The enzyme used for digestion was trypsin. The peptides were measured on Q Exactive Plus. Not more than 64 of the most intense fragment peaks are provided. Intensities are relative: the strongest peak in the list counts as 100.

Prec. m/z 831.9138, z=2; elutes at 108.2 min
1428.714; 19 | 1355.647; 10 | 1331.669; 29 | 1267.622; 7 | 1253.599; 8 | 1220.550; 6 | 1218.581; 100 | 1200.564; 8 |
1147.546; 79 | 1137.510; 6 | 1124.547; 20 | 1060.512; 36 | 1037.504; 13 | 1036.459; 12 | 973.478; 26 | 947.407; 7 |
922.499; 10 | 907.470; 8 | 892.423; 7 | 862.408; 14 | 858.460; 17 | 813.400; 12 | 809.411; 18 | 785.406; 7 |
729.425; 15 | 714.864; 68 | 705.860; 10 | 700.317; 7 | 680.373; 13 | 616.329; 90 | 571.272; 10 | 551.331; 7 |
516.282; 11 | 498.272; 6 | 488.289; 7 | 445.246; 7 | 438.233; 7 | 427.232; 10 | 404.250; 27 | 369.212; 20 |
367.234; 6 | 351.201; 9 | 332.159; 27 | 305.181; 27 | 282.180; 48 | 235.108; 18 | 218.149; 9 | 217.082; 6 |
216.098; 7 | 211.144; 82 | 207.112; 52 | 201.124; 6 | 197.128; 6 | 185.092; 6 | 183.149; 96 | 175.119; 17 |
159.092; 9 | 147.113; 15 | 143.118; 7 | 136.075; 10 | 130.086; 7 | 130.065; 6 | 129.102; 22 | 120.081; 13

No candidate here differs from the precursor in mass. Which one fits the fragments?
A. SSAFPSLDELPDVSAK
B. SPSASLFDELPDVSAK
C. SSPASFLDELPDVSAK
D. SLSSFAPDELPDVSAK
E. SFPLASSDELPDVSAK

The answer is E.

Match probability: 99%
Annotation: 147.113 y1; 218.149 y2; 305.181 y3; 404.250 y4; 616.329 y6; 729.425 y7; 858.460 y8; 973.478 y9; 1060.512 y10; 1147.546 y11; 1218.581 y12; 1331.669 y13; 1428.714 y14; 714.864 y14²⁺; 235.108 b2; 332.159 b3; 445.246 b4; 516.282 b5; 129.102 y1-H2O; 130.086 y1-NH3; 201.124 y2-NH3; 1200.564 y12-H2O; 705.860 y14-H2O²⁺; 427.232 b4-H2O; 498.272 b5-H2O; 207.112 a2; 488.289 a5; 183.149 internal-PL-CO; 211.144 internal-PL; 282.180 internal-PLA; 369.212 internal-PLAS; 571.272 internal-PLASSD; 120.081 imm. F